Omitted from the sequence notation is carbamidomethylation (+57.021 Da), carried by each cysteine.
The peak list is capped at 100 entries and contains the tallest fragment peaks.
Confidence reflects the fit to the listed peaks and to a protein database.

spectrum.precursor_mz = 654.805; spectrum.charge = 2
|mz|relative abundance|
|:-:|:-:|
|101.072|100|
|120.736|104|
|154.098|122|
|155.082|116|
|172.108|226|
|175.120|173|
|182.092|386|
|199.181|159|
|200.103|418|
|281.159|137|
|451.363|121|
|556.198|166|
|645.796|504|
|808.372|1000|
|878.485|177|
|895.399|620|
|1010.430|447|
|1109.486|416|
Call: QAVDSPAASFCR (0.90)
Monoisotopic mass: 1307.5928 Da; Share of listed intensity explained: 82%; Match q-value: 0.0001; Protein match: Nucleolar protein 6 (NOL6, Q9H6R4); Protein positions: 1024-1035; Species: Homo sapiens; Measured neutral mass: 1307.595 Da; Residues whose order the peaks leave open: Q1-A2, P6-C11
Annotation:
a1: 101.072
a2: 172.108
y1: 175.120
b2-H2O: 182.092
b2: 200.103
b3-H2O: 281.159
prec-H2O++: 645.796
y7: 808.372
y8: 895.399
y9: 1010.430
y10: 1109.486

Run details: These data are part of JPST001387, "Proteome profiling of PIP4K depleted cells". The sample was taken from Homo sapiens. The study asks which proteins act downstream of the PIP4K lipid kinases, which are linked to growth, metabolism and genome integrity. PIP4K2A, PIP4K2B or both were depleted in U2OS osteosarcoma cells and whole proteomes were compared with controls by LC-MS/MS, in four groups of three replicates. Sample conditions: strain: U2OS; material: cells. The protein sample was treated with trypsin for digestion. Analysis was carried out on Q Exactive.